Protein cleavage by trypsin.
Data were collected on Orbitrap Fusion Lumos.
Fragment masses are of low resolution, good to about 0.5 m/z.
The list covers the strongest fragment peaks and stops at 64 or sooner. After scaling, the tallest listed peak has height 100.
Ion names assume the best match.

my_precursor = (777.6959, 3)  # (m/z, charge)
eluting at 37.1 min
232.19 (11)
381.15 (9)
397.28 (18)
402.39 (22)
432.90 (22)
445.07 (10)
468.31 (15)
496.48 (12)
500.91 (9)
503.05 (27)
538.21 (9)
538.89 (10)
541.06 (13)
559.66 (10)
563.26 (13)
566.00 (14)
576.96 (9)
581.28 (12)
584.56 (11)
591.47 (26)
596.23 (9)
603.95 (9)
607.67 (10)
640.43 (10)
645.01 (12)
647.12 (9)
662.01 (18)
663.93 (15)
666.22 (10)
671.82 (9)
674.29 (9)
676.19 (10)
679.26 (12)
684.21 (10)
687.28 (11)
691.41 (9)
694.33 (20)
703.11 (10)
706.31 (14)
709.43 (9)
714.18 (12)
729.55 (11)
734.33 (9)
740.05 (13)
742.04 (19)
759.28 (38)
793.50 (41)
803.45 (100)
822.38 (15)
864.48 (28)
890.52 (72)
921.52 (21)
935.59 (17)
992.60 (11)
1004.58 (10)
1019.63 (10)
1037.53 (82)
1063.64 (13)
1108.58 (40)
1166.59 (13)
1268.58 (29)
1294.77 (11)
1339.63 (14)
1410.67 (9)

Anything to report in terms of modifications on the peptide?
Yes, the peptide is modified: carbamidomethylation on C13.

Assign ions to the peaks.
- y2+ +GR, 232.19
- y5+ +MVE, 591.47
- y6+ +D, 706.31
- y7+ +P, 803.45
- y7++, 402.39
- y8+ +S, 890.52
- y9+ +F, 1037.53
- y10+ +A, 1108.58
- y11+ +C[Carbamidomethyl], 1268.58
- y12+ +A, 1339.63
- y13+ +A, 1410.67
- b8+, 709.43
- b9+ +L, 822.38
- b10+ +V, 921.52
- b11+ +A, 992.60
- b12+ +A, 1063.64
- b14+ +C[Carbamidomethyl]A, 1294.77
- b8-H2O+, 691.41

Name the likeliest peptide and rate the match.
GAPPADAELVAAC[Carbamidomethyl]AFSPDMVEGR
Match confidence: 99%

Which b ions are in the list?
b8, b9, b10, b11, b12 and b14.

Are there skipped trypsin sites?
Missed sites: 0.